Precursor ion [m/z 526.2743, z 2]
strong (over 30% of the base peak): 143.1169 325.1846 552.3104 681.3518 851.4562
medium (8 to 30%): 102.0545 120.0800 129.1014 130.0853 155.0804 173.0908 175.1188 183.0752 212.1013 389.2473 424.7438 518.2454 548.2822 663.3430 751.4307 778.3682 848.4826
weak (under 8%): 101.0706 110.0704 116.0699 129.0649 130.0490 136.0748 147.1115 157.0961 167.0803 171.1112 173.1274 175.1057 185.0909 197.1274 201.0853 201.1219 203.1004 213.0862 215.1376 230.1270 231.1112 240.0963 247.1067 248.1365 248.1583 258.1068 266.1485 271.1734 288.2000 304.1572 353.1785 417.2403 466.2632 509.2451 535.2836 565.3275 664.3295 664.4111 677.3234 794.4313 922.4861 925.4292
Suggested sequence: EAGIEYTIR [near certain]
PTMs: none
Precursor error: -0.5 ppm
Cleavages seen: 8 of 8
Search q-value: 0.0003
Precursor neutral mass: 1050.534 Da
Residues the ladder does not order: none
Annotation:
- int AG-CO, 101.0706
- a1+, 102.0545
- int AG, 129.0649
- Imm-Y, 136.0748
- int GI-CO, 143.1169
- int GI, 171.1112
- a2+, 173.0908
- y1+, 175.1188
- b2-H2O+, 183.0752
- int TI-H2O, 197.1274
- b2+, 201.0853
- int TI, 215.1376
- b3-H2O+, 240.0963
- b3+, 258.1068
- y2-NH3+, 271.1734
- y2+, 288.2000
- b4-H2O+, 353.1785
- y3+, 389.2473
- y4-NH3+, 535.2836
- y4+, 552.3104
- y5-H2O+, 663.3430
- y5-NH3+, 664.3295
- y5+, 681.3518
- y6+, 794.4313
- y7+, 851.4562
- y8+, 922.4861
Probable co-eluting peptide: QFTEMIER, 2+, precursor 527.25. Ions: y2+ 304.1572, y3+ 417.2403, y4+ 548.2822, y5+ 677.3234, y6+ 778.3682

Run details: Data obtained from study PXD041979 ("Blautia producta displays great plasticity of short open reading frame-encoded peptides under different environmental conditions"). The sample was sourced from Blautia producta ATCC 27340 = DSM 2950. The sample: strain: DSM 2950; genome: CP039126; material: cells; time: exponential phase; medium: YCFA; extract: low-molecular-weight fraction, basic depletion (ACN/TEAB). The protein sample was treated with trypsin for digestion. The spectra were recorded with HCD fragmentation.